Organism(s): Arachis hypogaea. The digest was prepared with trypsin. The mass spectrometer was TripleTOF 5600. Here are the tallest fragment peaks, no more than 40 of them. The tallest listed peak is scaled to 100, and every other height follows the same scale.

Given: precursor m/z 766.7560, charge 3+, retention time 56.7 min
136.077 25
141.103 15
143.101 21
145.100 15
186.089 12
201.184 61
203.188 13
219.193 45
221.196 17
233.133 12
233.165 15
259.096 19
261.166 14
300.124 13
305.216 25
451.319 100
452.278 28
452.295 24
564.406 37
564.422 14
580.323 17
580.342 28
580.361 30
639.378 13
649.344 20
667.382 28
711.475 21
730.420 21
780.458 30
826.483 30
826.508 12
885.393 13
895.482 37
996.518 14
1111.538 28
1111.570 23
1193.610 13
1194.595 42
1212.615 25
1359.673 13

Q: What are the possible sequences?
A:
* (+304.21)-FQSIDTDTFLDFLK(+304.21): 0.99

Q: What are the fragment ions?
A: tag ion (305.22); y1 (451.32); b1 (452.28); y2 (564.41); b2 (580.34); a3 (639.38); b3 (667.38); y3 (711.48); b4 (780.46); y4 (826.51); b5 (895.48); b6 (996.52); b7 (1111.57); b8-H2O (1194.60); b8 (1212.62); b9 (1359.67)

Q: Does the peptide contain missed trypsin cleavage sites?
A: Zero.

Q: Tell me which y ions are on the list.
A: y1, y2, y3 and y4.

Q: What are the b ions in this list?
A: b1, b2, b3, b4, b5, b6, b7, b8 and b9.